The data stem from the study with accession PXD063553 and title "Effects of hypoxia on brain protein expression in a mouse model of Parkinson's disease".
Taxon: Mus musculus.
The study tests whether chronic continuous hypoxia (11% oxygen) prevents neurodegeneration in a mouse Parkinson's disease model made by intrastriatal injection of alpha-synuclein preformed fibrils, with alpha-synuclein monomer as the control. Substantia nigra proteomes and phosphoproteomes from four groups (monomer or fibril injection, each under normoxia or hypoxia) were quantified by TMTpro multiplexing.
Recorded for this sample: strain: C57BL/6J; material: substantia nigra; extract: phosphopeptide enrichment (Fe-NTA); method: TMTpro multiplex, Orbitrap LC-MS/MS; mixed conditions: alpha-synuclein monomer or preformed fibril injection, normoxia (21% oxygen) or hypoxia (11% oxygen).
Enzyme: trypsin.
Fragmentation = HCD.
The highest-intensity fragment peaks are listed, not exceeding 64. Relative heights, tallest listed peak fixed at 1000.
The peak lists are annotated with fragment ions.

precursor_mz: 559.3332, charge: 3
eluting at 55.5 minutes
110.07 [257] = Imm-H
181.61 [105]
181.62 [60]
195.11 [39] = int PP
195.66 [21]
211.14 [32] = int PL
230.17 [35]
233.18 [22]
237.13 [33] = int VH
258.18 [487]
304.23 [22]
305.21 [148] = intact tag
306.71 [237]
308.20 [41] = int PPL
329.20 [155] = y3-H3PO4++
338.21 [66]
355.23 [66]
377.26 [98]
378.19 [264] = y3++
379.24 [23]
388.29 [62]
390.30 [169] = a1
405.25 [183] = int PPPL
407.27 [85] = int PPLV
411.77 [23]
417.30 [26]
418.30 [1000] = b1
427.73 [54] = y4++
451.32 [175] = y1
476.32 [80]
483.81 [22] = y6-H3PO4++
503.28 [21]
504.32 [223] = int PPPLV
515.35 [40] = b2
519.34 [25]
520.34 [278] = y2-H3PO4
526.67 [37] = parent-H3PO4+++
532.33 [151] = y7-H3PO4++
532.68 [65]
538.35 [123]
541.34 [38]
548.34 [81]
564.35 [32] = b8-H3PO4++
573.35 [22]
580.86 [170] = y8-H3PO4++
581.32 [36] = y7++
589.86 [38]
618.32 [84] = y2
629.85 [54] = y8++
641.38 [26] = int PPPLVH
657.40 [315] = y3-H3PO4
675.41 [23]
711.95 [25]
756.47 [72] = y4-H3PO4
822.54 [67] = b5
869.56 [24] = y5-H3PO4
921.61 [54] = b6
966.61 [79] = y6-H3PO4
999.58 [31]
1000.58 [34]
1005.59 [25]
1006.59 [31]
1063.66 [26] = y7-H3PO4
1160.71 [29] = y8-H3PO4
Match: [+304.2071]-IPPPLVHS[+79.9663]K[+304.2071] 99%
Elemental formula: C63[13C]14H129N14[15N]4O20P
Mass error: +3.5 ppm
Share of listed intensity explained: 69%
Bonds covered: 6 of 8
Organism: Mus musculus
Order not shown by the fragments: P3-L5